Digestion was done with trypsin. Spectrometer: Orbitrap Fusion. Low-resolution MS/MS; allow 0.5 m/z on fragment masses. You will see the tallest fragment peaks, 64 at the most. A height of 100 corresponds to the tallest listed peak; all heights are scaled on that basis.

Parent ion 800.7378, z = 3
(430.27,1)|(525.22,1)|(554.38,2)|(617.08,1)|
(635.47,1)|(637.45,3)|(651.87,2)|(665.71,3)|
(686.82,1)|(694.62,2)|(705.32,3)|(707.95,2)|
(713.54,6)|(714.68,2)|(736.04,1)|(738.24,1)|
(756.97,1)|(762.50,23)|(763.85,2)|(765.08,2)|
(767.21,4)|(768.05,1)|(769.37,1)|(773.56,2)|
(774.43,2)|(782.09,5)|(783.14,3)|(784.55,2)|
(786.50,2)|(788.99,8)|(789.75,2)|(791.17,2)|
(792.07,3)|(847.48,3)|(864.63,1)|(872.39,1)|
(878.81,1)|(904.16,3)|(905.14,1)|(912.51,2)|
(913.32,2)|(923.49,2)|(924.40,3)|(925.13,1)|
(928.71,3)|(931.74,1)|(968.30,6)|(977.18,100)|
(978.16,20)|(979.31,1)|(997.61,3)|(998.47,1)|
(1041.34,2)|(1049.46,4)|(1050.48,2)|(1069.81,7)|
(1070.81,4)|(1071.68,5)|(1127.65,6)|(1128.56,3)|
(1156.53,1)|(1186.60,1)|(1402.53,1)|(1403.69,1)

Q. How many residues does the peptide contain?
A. The peptide has 21 residues.

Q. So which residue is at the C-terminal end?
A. Lysine (K)

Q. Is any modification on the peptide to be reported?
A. None.

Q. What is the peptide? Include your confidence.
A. DFGKPGALLVESHHDNEFFLK, probability 0.99

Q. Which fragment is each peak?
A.
ion	m/z
y17^2	977.18
y20^3	762.50
y19^2	1069.81
y19^3	713.54
y8	1049.46
y16^2	928.71
y10^2	637.45
b18^2	997.61
y7	912.51
y17^3	651.87
y18^3	694.62
b8	786.50
y18^2	1041.34
y8+i	1050.48
y7+i	913.32

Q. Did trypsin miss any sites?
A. Zero.

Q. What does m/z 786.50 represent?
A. m/z 786.50 is labelled b8, which refers to the first 8 residues (DFGKPGAL), charge 1+.

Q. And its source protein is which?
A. Lipoxygenase (KP509_38G012900, A0A8T2Q1X5), residues 158 to 178.

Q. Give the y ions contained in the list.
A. y7, y8, y10, y16, y17, y18, y19 and y20.